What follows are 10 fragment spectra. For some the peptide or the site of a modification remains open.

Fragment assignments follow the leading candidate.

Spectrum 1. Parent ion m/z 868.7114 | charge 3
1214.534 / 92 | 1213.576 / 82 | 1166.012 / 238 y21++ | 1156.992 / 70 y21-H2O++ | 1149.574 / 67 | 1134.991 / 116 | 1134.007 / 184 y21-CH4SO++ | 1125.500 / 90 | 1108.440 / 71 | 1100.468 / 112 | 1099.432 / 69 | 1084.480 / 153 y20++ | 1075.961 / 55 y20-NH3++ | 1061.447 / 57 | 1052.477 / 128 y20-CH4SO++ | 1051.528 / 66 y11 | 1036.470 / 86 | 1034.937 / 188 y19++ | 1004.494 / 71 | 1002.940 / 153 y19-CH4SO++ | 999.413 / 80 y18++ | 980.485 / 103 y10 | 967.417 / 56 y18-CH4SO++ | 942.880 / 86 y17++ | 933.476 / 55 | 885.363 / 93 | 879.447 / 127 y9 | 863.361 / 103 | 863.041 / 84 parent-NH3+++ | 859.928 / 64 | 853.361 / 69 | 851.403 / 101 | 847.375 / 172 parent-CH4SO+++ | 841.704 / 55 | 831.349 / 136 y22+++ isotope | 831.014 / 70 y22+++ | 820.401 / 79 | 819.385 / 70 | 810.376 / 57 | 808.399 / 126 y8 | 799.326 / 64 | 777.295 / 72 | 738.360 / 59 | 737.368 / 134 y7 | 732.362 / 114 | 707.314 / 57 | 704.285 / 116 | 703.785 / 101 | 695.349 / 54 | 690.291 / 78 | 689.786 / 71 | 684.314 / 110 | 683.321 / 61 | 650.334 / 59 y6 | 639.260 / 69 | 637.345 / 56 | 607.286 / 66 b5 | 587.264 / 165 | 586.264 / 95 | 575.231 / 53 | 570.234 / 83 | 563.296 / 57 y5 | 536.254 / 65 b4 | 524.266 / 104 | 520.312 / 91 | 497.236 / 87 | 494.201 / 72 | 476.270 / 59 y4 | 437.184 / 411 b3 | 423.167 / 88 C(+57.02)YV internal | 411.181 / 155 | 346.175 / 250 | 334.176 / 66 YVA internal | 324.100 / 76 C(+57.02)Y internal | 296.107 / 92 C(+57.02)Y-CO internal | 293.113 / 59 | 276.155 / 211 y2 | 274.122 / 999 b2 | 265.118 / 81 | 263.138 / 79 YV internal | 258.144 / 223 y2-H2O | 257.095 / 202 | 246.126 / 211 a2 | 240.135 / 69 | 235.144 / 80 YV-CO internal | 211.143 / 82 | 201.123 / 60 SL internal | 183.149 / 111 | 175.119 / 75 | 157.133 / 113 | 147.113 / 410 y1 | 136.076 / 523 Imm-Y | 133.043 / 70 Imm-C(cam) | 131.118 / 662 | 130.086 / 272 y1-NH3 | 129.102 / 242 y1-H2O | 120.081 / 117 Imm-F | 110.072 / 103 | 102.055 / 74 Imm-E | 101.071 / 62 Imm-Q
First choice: LC(+57.02)YVALDFEQEM(+15.99)ATAASSSSLEK, carrying a calcium ion in place of two protons (+37.947 Da) at an undetermined site, 90%

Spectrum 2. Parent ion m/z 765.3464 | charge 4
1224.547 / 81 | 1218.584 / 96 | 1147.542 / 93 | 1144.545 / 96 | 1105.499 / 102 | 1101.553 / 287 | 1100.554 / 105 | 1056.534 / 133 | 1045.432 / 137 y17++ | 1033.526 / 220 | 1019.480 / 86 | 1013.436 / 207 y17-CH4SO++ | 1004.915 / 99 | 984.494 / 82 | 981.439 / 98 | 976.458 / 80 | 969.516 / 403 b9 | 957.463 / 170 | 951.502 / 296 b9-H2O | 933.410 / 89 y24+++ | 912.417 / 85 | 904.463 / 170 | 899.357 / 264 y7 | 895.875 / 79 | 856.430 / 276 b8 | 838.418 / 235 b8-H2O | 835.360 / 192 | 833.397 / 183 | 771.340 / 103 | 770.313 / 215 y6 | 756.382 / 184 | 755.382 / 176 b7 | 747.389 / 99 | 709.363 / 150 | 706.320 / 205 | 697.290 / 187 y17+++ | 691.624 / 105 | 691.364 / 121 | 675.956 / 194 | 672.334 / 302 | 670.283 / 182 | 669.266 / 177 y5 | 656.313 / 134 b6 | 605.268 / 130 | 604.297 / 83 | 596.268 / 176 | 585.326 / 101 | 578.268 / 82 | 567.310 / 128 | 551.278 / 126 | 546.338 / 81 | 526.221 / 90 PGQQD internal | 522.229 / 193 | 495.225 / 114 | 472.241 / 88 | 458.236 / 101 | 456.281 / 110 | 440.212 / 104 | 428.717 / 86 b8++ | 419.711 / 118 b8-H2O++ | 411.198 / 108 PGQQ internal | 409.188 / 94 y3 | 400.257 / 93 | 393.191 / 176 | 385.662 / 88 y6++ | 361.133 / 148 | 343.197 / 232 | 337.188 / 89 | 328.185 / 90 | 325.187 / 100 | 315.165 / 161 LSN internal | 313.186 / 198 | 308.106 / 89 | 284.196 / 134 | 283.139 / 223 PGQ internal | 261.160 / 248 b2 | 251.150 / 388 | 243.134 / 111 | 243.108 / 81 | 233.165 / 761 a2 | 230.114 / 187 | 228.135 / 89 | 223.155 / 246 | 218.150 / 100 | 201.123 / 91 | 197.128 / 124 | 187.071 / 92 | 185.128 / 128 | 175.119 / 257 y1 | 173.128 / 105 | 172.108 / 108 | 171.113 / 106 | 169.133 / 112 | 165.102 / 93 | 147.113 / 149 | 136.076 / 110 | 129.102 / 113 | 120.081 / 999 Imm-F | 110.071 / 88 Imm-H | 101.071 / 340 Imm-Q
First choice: FLSNGHVTIPGQQDKDM(+15.99)FQETMEAM(+31.99)R, 25%; FLSNGHVTIP(+15.99)GQQDKDMFQETMEAM(+31.99)R, 5%; FLSNGHVTIPGQQDKDM(+15.99)FQETM(+31.99)EAMR, 5%; another sequence or form, 65%

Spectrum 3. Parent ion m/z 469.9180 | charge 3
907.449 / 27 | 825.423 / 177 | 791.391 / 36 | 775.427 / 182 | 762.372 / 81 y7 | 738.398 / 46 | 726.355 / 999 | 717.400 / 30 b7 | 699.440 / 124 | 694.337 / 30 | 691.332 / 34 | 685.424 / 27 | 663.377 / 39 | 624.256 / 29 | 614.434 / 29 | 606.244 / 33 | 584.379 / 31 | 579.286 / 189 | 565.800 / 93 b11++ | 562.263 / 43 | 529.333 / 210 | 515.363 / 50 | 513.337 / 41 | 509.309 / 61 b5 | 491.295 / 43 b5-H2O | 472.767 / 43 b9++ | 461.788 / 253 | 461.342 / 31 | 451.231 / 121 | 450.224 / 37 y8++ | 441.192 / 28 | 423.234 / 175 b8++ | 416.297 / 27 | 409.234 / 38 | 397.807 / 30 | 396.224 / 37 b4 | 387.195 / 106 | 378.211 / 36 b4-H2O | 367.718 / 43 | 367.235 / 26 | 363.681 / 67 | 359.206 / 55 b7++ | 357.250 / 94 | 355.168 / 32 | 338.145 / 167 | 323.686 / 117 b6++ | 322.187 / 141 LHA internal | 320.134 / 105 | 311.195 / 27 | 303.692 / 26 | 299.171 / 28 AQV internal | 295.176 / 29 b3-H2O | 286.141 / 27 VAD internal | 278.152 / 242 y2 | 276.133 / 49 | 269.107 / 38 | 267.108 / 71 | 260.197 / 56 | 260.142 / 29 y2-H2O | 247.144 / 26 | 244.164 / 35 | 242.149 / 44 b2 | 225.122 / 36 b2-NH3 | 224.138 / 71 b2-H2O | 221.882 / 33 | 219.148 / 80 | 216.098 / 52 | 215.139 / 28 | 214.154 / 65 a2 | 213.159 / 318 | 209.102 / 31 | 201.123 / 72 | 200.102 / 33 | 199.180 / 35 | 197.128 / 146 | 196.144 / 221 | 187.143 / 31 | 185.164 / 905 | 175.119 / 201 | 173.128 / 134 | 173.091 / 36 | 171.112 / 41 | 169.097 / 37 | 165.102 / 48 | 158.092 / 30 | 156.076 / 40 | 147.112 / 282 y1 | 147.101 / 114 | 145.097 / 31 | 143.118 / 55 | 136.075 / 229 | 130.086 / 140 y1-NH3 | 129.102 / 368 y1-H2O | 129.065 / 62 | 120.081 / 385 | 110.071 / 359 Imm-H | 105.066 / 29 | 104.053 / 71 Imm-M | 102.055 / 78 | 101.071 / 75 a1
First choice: QIAT(-18.01)LHAQVADMK, 85%; another sequence or form, 15%
Mods: dehydration on T4 | Explained intensity: 28% | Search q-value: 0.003 | Taxon: Homo sapiens

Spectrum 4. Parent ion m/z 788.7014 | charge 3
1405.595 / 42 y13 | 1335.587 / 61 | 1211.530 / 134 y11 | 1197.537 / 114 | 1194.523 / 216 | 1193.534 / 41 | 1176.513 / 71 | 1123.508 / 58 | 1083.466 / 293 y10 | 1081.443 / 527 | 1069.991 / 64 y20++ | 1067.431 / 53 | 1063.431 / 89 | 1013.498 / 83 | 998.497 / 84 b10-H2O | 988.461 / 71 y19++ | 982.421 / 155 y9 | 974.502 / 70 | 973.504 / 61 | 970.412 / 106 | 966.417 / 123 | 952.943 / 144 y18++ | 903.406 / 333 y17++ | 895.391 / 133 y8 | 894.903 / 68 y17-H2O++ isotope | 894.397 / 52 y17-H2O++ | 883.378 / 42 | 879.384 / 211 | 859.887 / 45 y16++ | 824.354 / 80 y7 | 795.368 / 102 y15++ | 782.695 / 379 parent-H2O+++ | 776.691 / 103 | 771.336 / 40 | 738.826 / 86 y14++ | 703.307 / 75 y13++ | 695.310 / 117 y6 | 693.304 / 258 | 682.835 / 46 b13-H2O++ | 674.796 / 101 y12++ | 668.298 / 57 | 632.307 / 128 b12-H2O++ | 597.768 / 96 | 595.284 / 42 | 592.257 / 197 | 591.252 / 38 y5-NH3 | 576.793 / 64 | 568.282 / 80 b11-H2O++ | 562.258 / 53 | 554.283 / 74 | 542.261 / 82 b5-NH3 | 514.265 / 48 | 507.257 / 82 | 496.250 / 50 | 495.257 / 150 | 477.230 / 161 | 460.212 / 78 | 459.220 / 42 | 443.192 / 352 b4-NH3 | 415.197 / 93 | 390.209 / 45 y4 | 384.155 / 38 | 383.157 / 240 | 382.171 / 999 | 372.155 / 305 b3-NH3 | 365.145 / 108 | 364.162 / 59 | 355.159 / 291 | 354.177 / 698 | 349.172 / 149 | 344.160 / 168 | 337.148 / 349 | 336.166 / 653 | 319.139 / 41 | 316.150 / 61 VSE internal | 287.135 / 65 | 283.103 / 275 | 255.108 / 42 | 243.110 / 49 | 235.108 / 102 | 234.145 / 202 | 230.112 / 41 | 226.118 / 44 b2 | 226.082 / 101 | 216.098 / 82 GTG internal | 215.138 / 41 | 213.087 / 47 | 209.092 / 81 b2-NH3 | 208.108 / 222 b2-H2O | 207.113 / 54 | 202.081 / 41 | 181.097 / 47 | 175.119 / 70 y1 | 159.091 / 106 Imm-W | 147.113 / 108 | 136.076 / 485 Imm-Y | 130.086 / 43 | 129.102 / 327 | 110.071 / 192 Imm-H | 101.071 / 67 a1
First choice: QPYAVSELAGHQTSAESW(+31.99)GTGR, 85%; another sequence or form, 15%
Mods: dioxidation on W18 | Explained intensity: 36% | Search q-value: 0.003 | Taxon: Homo sapiens

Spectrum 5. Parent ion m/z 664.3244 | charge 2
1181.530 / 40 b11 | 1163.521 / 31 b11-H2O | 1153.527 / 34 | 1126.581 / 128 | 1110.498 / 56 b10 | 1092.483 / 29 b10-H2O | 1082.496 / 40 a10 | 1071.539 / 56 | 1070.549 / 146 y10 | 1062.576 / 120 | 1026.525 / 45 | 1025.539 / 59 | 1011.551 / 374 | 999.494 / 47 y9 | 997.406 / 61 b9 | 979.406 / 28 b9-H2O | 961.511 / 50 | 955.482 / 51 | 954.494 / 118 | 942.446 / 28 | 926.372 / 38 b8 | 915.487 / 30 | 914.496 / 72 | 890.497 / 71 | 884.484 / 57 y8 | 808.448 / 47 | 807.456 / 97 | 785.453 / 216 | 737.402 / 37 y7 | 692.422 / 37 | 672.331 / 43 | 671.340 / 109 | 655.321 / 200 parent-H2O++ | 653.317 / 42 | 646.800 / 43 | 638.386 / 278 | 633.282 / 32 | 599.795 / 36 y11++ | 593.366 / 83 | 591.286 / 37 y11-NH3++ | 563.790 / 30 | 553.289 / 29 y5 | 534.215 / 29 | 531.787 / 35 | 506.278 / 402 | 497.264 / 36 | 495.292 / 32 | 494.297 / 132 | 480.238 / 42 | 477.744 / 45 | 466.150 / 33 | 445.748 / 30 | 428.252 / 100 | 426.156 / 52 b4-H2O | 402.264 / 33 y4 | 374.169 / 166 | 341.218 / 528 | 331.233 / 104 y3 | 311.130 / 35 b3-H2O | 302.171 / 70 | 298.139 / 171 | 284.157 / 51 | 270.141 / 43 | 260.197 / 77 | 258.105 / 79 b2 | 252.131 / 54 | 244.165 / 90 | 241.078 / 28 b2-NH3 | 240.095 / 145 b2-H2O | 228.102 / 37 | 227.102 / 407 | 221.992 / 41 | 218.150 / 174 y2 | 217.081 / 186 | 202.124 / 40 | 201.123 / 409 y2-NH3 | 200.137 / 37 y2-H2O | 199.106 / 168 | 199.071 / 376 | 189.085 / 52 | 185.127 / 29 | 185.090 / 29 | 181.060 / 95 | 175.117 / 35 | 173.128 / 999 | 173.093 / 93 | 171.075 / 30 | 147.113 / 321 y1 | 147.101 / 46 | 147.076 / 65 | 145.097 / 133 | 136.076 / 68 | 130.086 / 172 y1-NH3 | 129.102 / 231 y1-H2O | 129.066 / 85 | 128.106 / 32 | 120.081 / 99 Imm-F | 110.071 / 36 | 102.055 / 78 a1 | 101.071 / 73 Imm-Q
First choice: EQADFALEALAK and a sodium ion in place of a proton (+21.982 Da), position not fixed by the fragments, 45%; EQADFAIEALAK plus a sodium ion in place of a proton (+21.982 Da), site not determined, 45%

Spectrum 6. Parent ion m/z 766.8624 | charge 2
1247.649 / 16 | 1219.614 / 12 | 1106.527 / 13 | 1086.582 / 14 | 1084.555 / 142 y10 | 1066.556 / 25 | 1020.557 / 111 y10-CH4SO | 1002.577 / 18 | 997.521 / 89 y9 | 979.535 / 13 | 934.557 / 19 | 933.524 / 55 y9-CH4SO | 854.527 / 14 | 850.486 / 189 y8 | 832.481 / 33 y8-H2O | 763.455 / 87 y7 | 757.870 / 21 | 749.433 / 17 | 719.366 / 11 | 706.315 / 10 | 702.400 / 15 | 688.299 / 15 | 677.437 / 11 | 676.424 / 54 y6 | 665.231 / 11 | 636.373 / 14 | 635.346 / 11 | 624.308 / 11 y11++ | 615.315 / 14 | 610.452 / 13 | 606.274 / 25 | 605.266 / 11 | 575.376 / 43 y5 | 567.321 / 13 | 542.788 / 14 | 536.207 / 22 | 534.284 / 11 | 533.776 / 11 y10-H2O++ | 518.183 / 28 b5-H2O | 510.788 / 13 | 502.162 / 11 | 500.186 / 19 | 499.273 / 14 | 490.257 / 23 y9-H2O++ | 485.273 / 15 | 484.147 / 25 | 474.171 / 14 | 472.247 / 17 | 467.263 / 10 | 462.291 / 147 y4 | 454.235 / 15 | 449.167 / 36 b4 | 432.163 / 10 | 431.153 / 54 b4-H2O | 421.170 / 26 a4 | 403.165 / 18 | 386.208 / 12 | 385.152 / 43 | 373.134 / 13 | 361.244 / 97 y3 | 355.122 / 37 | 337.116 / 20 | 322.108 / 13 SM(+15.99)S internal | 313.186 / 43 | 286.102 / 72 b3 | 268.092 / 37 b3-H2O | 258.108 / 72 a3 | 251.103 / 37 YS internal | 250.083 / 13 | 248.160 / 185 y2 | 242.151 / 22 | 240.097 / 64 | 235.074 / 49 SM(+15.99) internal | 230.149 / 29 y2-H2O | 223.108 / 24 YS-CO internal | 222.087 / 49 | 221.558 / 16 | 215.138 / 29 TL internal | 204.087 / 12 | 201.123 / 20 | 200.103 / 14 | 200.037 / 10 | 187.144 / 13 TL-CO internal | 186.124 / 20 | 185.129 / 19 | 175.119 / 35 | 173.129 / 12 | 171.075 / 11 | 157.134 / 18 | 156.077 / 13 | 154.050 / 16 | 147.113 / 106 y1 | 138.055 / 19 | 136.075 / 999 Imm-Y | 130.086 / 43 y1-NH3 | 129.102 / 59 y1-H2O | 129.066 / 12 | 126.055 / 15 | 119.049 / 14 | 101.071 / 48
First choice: D(-18.01)STYSM(+15.99)SSTLTLTK, 40%; DST(-18.01)YSM(+15.99)SSTLTLTK, 30%; DS(-18.01)TYSM(+15.99)SSTLTLTK, 20%

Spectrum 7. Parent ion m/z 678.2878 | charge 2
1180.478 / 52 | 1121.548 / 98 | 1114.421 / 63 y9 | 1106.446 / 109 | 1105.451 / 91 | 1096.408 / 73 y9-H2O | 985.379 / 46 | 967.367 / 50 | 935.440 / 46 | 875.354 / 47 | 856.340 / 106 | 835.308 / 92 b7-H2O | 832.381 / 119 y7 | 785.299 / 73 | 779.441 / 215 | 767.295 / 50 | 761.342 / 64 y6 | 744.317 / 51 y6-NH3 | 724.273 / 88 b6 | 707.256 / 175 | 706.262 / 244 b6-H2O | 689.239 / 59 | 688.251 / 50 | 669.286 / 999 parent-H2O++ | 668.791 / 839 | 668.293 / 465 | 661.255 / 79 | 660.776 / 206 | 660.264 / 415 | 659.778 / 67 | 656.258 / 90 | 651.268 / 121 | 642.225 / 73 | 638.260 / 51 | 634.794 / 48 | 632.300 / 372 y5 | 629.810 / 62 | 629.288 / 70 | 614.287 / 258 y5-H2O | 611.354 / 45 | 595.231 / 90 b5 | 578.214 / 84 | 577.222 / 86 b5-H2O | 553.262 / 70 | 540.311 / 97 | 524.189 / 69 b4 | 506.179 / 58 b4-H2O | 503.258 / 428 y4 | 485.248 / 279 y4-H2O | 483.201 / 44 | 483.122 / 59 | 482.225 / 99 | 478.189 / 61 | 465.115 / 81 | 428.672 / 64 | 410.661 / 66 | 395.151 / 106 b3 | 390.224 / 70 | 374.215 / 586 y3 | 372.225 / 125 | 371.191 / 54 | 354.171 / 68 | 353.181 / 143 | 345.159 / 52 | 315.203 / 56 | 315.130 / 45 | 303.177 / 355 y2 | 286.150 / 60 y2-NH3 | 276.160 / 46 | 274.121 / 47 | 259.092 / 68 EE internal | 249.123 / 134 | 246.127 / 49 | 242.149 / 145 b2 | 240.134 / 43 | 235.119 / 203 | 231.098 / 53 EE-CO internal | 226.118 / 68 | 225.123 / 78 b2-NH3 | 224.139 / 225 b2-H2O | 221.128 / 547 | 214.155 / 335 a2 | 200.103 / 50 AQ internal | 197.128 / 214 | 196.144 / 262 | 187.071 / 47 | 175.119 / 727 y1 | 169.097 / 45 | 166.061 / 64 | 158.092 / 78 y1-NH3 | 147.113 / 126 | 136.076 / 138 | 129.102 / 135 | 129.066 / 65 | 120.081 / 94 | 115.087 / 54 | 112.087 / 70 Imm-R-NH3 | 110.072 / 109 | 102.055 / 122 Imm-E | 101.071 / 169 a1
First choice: QLEEAEEEAQR, carrying an aluminium ion in place of three protons (+23.958 Da) at an undetermined site, 90%
Taxon: Homo sapiens

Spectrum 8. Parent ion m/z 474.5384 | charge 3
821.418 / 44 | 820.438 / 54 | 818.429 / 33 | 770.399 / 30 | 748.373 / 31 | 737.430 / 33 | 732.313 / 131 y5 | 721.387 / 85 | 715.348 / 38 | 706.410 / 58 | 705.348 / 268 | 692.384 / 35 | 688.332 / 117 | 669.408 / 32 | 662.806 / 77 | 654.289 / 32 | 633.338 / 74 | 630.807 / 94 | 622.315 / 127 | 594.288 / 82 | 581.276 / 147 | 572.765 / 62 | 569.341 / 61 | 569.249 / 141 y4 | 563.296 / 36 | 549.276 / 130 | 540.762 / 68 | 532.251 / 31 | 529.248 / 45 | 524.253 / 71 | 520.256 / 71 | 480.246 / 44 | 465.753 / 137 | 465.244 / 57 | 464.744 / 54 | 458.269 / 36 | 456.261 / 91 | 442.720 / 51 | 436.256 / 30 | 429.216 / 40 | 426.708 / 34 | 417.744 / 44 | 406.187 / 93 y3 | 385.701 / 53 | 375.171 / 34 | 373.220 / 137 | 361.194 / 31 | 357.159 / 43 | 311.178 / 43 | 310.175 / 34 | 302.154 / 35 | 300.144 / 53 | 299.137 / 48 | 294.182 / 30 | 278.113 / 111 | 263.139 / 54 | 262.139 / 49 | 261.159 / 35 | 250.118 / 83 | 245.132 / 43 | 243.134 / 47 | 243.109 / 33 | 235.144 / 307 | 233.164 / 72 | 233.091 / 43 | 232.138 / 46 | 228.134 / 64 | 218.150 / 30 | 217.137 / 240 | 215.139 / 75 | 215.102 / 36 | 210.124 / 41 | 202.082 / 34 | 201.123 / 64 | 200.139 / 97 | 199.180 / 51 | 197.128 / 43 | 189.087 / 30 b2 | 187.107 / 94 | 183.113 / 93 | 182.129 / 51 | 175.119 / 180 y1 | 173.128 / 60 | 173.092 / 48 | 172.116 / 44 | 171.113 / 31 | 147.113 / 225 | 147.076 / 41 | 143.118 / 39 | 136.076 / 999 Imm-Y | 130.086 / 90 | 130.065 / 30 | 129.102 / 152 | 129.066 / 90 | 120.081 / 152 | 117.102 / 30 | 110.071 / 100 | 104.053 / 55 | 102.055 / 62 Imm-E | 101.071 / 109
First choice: TSEDSAVYYC(+57.02)AR, 75%; another sequence or form, 25%

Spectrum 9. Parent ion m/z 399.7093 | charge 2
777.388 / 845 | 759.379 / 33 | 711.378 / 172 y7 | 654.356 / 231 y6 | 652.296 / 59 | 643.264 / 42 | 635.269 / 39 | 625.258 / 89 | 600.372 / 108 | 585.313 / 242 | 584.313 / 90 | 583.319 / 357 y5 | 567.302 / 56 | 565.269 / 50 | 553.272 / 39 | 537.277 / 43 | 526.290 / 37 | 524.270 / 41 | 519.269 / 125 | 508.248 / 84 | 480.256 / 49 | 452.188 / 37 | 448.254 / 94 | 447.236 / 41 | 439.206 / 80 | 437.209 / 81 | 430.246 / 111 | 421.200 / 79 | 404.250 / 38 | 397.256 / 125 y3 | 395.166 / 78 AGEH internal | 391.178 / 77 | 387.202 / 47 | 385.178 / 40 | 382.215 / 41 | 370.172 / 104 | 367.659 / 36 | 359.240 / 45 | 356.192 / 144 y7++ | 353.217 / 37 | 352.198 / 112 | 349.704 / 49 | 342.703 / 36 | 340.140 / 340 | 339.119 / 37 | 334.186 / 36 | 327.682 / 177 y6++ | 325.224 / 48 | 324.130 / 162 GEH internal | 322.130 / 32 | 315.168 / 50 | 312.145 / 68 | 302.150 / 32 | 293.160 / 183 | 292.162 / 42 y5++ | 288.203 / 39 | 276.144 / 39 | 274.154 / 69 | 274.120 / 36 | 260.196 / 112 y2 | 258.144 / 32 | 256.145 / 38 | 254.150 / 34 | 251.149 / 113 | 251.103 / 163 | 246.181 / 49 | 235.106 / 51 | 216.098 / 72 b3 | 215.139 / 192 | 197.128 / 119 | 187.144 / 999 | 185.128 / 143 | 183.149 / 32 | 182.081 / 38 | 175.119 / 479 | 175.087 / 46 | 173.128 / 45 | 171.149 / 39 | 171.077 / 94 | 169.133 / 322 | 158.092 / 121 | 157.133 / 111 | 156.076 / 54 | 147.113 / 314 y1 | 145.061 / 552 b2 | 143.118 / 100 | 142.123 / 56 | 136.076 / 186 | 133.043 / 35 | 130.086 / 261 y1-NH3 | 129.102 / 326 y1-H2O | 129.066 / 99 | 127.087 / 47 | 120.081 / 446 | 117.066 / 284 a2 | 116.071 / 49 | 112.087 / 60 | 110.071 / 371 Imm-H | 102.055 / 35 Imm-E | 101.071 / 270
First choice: SGAGEHLK, 99%
Mods: none | Explained intensity: 30% | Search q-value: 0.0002 | Peptide ends: one end was not made by the enzyme

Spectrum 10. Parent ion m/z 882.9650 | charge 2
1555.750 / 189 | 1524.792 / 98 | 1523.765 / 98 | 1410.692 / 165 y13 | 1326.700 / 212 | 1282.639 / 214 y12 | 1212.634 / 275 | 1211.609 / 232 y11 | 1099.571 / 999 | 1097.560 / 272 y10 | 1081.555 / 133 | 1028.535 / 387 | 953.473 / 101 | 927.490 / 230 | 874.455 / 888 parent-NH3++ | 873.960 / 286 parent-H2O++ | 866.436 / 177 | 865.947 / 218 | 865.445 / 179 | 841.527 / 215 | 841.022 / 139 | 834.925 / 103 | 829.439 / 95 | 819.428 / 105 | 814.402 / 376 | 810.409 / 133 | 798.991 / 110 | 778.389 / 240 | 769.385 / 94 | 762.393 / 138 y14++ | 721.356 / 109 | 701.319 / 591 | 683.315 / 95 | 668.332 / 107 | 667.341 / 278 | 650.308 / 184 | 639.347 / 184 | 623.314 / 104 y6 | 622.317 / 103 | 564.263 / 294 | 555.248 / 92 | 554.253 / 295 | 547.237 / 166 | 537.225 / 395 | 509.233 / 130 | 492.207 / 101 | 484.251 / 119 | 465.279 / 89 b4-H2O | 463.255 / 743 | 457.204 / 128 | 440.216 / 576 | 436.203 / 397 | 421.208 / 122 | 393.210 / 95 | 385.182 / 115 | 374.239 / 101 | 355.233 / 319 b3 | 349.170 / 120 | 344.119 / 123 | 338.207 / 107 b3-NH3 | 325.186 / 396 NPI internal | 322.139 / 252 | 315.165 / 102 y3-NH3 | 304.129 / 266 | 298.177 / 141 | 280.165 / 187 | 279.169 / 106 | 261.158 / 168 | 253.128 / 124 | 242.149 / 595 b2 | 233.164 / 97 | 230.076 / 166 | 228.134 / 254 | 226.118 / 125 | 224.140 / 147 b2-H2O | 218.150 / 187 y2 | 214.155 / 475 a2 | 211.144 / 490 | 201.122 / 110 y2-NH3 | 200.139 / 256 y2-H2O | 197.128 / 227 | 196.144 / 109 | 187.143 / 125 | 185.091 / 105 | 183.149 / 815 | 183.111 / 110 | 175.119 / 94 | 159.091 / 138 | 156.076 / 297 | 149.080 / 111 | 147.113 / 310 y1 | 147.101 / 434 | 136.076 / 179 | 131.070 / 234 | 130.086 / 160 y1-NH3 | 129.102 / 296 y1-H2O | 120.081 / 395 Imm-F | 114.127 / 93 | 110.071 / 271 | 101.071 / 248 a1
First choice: QLLQANPILESFGNAK with a sodium ion in place of a proton (+21.982 Da) (unlocalised), 90%
Taxon: Homo sapiens

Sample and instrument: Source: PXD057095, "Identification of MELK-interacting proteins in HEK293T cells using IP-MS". The sample material stems from Homo sapiens. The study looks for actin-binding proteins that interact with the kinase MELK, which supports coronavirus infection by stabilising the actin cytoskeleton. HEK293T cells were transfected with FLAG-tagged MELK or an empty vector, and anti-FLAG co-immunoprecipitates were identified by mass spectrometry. The protease used was trypsin. Fragmentation was carried out by HCD, with Q Exactive HF as the instrument.